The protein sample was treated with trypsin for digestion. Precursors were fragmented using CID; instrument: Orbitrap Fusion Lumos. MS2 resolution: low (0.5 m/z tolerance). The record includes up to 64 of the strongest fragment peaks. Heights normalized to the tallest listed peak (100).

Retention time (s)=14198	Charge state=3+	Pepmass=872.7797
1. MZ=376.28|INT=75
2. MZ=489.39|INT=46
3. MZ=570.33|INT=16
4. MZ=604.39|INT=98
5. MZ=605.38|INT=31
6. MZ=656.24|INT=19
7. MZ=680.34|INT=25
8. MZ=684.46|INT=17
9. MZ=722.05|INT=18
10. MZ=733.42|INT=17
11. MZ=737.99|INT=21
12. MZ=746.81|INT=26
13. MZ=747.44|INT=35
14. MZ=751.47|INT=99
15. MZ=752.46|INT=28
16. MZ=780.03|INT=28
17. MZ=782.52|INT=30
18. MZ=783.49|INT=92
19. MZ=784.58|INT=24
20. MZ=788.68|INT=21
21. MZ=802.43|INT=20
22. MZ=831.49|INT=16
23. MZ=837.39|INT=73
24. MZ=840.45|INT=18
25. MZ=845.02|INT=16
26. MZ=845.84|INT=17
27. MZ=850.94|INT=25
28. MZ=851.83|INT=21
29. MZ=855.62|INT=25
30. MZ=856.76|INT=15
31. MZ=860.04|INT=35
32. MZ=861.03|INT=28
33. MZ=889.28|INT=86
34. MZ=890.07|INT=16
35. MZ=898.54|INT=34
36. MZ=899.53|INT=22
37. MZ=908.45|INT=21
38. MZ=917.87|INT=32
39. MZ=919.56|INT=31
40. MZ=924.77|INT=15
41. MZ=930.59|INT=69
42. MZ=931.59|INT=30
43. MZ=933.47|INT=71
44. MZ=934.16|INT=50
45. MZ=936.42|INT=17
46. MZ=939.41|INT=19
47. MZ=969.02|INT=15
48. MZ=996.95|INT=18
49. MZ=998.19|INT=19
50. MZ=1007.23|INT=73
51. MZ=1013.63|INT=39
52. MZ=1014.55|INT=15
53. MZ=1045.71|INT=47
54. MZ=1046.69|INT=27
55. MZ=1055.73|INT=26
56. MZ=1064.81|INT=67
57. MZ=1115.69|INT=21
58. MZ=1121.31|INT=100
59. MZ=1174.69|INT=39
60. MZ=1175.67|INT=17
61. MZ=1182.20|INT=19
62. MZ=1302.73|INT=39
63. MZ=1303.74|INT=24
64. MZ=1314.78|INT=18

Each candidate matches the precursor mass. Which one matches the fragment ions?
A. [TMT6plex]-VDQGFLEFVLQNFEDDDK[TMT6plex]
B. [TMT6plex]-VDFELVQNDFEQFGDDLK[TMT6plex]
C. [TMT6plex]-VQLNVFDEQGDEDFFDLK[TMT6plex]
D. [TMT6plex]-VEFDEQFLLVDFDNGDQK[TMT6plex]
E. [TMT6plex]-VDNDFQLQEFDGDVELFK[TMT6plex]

The peptide is [TMT6plex]-VQLNVFDEQGDEDFFDLK[TMT6plex] (C). Matched ions (b and y): 2 for A, 6 for B, 16 for C, 3 for D and 2 for E.

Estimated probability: 99%
Peak assignments:
mz,ion
376.28,y1
489.39,y2
570.33,b3
604.39,y3
605.38,y3 iso1
680.34,b10²⁺
684.46,b4
722.05,y10²⁺
733.42,y4-H2O
737.99,b11²⁺
751.47,y4
752.46,y4 iso1
783.49,b5
784.58,b5 iso1
802.43,b12²⁺
850.94,b13-H2O²⁺
860.04,b13²⁺
898.54,y5
899.53,y5 iso1
908.45,y13-H2O²⁺
917.87,y13²⁺
930.59,b6
931.59,b6 iso1
933.47,b14²⁺
998.19,b15-H2O²⁺
1007.23,b15²⁺
1013.63,y6
1014.55,y6 iso1
1045.71,b7
1046.69,b7 iso1
1055.73,b16-H2O²⁺
1064.81,b16²⁺
1121.31,b17²⁺
1174.69,b8
1175.67,b8 iso1
1302.73,b9
1303.74,b9 iso1
1314.78,y9